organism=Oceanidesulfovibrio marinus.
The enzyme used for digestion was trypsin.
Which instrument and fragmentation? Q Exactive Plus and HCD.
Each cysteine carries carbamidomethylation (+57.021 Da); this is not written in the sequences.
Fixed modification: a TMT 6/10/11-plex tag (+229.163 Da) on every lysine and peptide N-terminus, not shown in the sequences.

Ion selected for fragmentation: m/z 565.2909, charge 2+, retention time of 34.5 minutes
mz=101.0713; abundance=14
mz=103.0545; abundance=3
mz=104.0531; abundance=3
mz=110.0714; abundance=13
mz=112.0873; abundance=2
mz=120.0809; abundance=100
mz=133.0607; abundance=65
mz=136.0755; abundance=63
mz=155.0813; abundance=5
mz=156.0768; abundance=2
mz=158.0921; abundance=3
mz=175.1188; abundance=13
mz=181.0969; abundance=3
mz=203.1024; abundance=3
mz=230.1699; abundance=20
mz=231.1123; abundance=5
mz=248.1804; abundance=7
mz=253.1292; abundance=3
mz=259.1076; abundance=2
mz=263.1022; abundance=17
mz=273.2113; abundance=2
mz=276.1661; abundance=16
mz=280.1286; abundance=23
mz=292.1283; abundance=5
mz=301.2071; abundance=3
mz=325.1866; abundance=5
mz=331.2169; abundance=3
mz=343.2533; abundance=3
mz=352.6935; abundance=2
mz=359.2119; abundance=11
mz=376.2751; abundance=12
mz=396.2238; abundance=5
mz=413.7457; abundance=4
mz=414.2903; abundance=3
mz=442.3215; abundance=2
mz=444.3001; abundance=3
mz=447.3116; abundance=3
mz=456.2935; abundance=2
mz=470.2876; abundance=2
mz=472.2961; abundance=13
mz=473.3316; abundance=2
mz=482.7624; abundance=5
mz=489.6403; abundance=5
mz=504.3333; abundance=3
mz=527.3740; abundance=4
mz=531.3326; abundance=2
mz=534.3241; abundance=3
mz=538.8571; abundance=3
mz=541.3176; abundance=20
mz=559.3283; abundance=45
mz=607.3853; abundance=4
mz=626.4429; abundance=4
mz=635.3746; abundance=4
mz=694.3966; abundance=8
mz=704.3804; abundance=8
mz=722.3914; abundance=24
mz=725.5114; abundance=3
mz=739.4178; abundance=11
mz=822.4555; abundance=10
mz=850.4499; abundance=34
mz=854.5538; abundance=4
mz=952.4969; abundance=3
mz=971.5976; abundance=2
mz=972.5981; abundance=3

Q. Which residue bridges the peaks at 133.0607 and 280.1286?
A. Difference 147.0679, in line with phenylalanine (F) (residue mass 147.0684).

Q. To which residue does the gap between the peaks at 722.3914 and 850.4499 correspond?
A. Gap 128.0585: glutamine (Q), residue mass 128.0586.

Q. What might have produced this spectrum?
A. ELSYQFN [98%]

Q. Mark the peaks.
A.
m/z 101.0713: immonium Q
m/z 120.0809: immonium F
m/z 133.0607: y1
m/z 136.0755: immonium Y
m/z 230.1699: intact tag
m/z 263.1022: y2-17
m/z 280.1286: y2
m/z 292.1283: int YQ
m/z 331.2169: a1
m/z 359.2119: b1
m/z 444.3001: a2
m/z 472.2961: b2
m/z 531.3326: a3
m/z 541.3176: b3-18
m/z 559.3283: b3
m/z 694.3966: a4
m/z 704.3804: b4-18
m/z 722.3914: b4
m/z 822.4555: a5
m/z 850.4499: b5